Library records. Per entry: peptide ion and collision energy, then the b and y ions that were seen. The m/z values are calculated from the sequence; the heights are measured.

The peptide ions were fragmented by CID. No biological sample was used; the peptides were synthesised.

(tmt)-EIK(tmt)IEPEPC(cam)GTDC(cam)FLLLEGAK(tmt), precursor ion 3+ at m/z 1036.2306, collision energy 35
359.213 4 b1
376.276 14 y1
415.281 3 b3^2+
447.313 8 y2
471.823 7 b4^2+
472.297 4 b2
504.334 52 y3
536.344 41 b5^2+
584.871 3 b6^2+
633.377 49 y4
649.392 55 b7^2+
697.918 4 b8^2+
746.461 56 y5
748.405 3 y11^2+
777.934 8 b9^2+
806.444 4 b10^2+
829.555 8 b3
856.968 8 b11^2+
859.545 45 y6
905.457 46 y14^2+
914.482 33 b12^2+
942.639 10 b4
972.629 21 y7
994.497 21 b13^2+
1018.505 14 y16^2+
1068.031 37 b14^2+
1071.681 37 b5
1083.026 1 y17^2+
1119.698 9 y8
1124.573 100 b15^2+
1139.568 2 y18^2+
1181.115 90 b16^2+
1237.657 53 b17^2+
1279.728 23 y9
1297.777 36 b7
1302.179 59 b18^2+
1318.197 4 y19^2+
1330.689 17 b19^2+
1366.208 19 b20^2+
1374.740 9 y20^2+
1394.830 7 b8
1495.803 1 y11
1552.824 7 y12
1554.860 4 b9
1712.855 2 y13
1809.908 11 y14
1827.956 2 b12

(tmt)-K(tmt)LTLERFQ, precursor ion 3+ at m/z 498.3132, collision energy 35
147.076 1 y1
294.145 18 y2
350.760 13 b2^2+
401.284 100 b3^2+
450.246 51 y3
457.826 19 b4^2+
522.347 54 b5^2+
579.289 17 y4
587.428 3 b1
600.397 9 b6^2+
673.932 4 b7^2+
692.373 10 y5
793.420 12 y6
906.504 9 y7

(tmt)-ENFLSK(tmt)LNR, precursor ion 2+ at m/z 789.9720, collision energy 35
289.162 2 y2
359.213 24 b1
402.246 10 y3
473.256 14 b2
480.314 5 y6^2+
553.848 12 y7^2+
589.353 17 b6^2+
610.869 71 y8^2+
620.324 29 b3
645.895 14 b7^2+
702.916 100 b8^2+
733.408 31 b4
759.504 17 y4
820.440 10 b5
846.536 31 y5
959.620 31 y6
1106.688 24 y7
1177.698 7 b6
1220.731 48 y8
1290.782 10 b7
1404.825 55 b8

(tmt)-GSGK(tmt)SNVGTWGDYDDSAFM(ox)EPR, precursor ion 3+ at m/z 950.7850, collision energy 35
272.172 5 y2
495.293 14 b6^2+
544.827 9 b7^2+
573.338 9 b8^2+
623.756 18 y10^2+
716.901 14 b10^2+
745.412 14 b11^2+
788.503 5 b4
802.820 5 y13^2+
802.925 100 b12^2+
853.387 27 y7
875.535 9 b5
884.457 14 b13^2+
931.388 5 y16^2+
968.414 14 y8
999.484 55 b15^2+
1043.000 5 b16^2+
1078.518 14 b17^2+
1083.441 9 y9
1152.053 9 b18^2+
1225.570 9 b19^2+
1246.716 23 b9
1290.092 45 b20^2+
1338.618 9 b21^2+
1361.531 5 y11
1418.553 9 y12
1604.843 9 b12